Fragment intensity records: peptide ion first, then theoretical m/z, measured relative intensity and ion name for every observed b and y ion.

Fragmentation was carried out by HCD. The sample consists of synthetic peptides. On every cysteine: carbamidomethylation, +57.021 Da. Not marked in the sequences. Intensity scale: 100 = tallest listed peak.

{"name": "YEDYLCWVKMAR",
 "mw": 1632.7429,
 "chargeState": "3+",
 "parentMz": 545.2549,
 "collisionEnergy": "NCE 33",
 "peak_mz": [175.119,246.156,253.149,293.113,302.684,377.197,395.723,408.140,475.739,505.292,532.281,604.360,613.812,671.326,735.847,790.439,950.470,1063.554,1226.617],
 "ab": [14,11,2,29,1,27,7,27,63,53,56,51,40,100,48,72,87,27,3],
 "annotation": ["y1","y2","y4(2+)","b2","y5(2+)","y3","y6(2+)","b3","y7(2+)","y4","y8(2+)","y5","y9(2+)","y10(2+)","y11(2+)","y6","y7","y8","y9"]}

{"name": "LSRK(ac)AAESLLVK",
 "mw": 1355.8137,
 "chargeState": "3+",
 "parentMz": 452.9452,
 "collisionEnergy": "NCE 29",
 "peak_mz": [147.113,201.123,246.181,264.169,299.687,335.206,357.224,359.265,399.727,443.243,472.349,499.785,527.330,556.327,559.381,578.856,598.367,622.372,669.404,688.424,759.461,798.447,830.498,885.479,998.563,1000.604,1111.647],
 "ab": [25,7,23,4,8,5,3,15,4,11,7,4,6,18,31,10,16,100,14,28,18,5,2,11,14,2,2],
 "annotation": ["y1","b2","y2","b4(2+)","b5(2+)","b6(2+)","b3","y3","b7(2+)","b8(2+)","y4","b9(2+)","b4","b10(2+)","y5","y10(2+)","b5","y11(2+)","b6","y6","y7","b7","y8","b8","b9","y9","b10"]}

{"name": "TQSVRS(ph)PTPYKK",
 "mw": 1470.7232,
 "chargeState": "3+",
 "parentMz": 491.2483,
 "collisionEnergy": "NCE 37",
 "peak_mz": [147.113,230.114,268.166,275.208,317.146,438.271,528.766,535.324,572.315,578.300,621.816,636.372,733.424],
 "ab": [56,52,13,58,3,18,4,100,3,4,29,3,20],
 "annotation": ["y1","b2","y4(2+)","y2","b3","y3","y8(2+)","y4","b5","y9(2+)","y10(2+)","y5","y6"]}

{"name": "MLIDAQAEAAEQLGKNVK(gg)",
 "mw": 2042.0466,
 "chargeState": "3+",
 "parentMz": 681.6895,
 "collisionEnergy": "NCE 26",
 "peak_mz": [245.132,261.156,358.216,360.224,386.737,450.767,473.243,474.267,515.288,544.280,550.807,602.362,650.846,659.383,672.339,686.365,743.376,750.394,772.468,785.913,842.422,843.426,872.418,891.956,899.968,943.455,956.510,1014.492,1029.569,1100.606,1143.535,1171.643,1271.594,1300.686,1371.723],
 "ab": [100,63,12,12,3,3,8,10,2,4,2,7,3,46,5,9,4,8,19,15,2,46,5,7,68,4,12,3,7,7,2,6,2,4,4],
 "annotation": ["b2","y1","b3","y2","y6(2+)","y7(2+)","b4","y3","y8(2+)","b5","y9(2+)","y4","y11(2+)","y5","b6","y12(2+)","b7","y13(2+)","y6","y14(2+)","b16(2+)","y15(2+)","b8","b17(2+)","y16(2+)","b9","y17(2+)","b10","y8","y9","b11","y10","b12","y11","y12"]}

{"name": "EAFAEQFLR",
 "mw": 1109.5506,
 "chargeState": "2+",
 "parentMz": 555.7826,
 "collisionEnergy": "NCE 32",
 "peak_mz": [175.119,201.087,288.203,346.690,348.155,382.208,419.193,435.271,455.743,563.330,692.373,763.410,910.478,981.515],
 "ab": [25,42,13,1,13,2,2,31,6,57,91,100,52,5],
 "annotation": ["y1","b2","y2","y5(2+)","b3","y6(2+)","b4","y3","y7(2+)","y4","y5","y6","y7","y8"]}

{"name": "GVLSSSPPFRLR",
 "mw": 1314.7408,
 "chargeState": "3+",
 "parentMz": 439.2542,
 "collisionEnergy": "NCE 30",
 "peak_mz": [157.097,175.119,270.181,393.243,436.759,480.275,514.780,523.791,571.322,580.333,688.425,785.478,959.542],
 "ab": [13,6,3,16,7,28,6,100,9,92,2,3,1],
 "annotation": ["b2","y1","b3","y6(2+)","y7(2+)","y8(2+)","b10(2+)","y9(2+)","b11(2+)","y10(2+)","y5","y6","y8"]}

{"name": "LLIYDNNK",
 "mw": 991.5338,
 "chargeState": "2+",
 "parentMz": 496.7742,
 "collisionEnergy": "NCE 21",
 "peak_mz": [227.175,340.259,375.199,383.690,440.232,490.226,653.289,766.373,879.457],
 "ab": [86,11,3,22,4,10,50,100,9],
 "annotation": ["b2","b3","y3","y6(2+)","y7(2+)","y4","y5","y6","y7"]}

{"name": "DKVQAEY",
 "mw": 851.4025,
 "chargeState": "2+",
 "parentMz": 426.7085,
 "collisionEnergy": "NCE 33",
 "peak_mz": [182.081,236.132,244.129,311.124,343.198,471.256,542.293,671.336],
 "ab": [100,2,15,3,14,11,12,6],
 "annotation": ["y1","b4(2+)","b2","y2","b3","b4","b5","b6"]}

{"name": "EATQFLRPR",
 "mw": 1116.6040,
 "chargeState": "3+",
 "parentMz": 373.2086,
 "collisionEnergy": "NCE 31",
 "peak_mz": [175.119,201.087,214.640,271.182,272.172,344.716,408.746,428.273,459.269,494.788,541.357,688.425],
 "ab": [13,2,7,20,30,92,71,3,100,19,5,6],
 "annotation": ["y1","b2","y3(2+)","y4(2+)","y2","y5(2+)","y6(2+)","y3","y7(2+)","y8(2+)","y4","y5"]}

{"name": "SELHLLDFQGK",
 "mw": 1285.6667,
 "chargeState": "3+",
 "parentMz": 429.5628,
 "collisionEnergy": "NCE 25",
 "peak_mz": [147.113,204.134,217.082,240.134,290.658,297.648,332.193,404.714,467.225,479.261,535.803,580.309,594.288,600.325,693.393,707.372,808.420,820.456,955.488,957.515],
 "ab": [3,15,31,3,3,1,8,3,15,78,100,14,49,27,2,31,7,43,1,2],
 "annotation": ["y1","y2","b2","y4(2+)","b5(2+)","y5(2+)","y3","b7(2+)","b4","y4","y9(2+)","b5","y5","y10(2+)","b6","y6","b7","y7","b8","y8"]}

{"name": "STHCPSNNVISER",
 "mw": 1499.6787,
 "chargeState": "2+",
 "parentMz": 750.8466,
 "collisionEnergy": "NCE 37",
 "peak_mz": [175.119,304.162,326.146,391.194,486.177,504.278,588.277,603.346,656.807,717.389,831.432,918.464,1015.517,1175.547,1312.606],
 "ab": [10,1,28,6,7,6,3,2,3,4,4,8,100,32,2],
 "annotation": ["y1","y2","b3","y3","b4","y4","y10(2+)","y5","y11(2+)","y6","y7","y8","y9","y10","y11"]}

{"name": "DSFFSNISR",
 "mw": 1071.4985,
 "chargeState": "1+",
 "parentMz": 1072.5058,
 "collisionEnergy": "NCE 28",
 "peak_mz": [175.119,262.151,350.135,375.235,489.278,497.203,576.310,584.235,698.278,723.378,811.362,870.447,898.394,957.479],
 "ab": [15,4,6,3,3,6,3,3,5,2,11,2,1,100],
 "annotation": ["y1","y2","b3","y3","y4","b4","y5","b5","b6","y6","b7","y7","b8","y8"]}